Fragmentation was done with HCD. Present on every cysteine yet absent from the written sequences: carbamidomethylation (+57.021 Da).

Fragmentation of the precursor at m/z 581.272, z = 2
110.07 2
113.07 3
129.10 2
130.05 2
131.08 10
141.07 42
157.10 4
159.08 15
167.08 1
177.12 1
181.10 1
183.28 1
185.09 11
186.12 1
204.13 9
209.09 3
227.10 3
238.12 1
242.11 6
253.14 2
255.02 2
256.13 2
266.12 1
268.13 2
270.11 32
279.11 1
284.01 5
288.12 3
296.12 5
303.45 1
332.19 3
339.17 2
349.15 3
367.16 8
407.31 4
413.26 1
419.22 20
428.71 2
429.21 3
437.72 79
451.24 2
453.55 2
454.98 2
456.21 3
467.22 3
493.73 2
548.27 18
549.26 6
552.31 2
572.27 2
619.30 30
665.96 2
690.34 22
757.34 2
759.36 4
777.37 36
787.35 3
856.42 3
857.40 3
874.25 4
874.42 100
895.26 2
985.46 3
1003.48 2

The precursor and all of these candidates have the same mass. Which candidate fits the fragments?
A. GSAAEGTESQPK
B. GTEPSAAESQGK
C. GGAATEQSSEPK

B
Per candidate, the matched b and y ions number 0 for A, 11 for B and 0 for C.

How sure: 0.99
Assigned peaks:
mz,ion
129.10,y1-H2O
131.08,a2
141.07,b2-H2O
157.10,int. PS-CO
159.08,b2
167.08,int. PS-H2O
185.09,int. PS
186.12,y2-H2O
204.13,y2
209.09,int. EP-H2O
227.10,int. EP
238.12,int. PSA-H2O
256.13,int. PSA
270.11,b3-H2O
288.12,b3
332.19,y3
367.16,b4-H2O
419.22,y4
428.71,y9-H2O^2+
437.72,y9^2+
456.21,int. PSAAE
493.73,y10-NH3^2+
548.27,y5
572.27,prec-H2O^2+
619.30,y6
690.34,y7
759.36,y8-H2O
777.37,y8
857.40,y9-NH3
874.42,y9
985.46,y10-H2O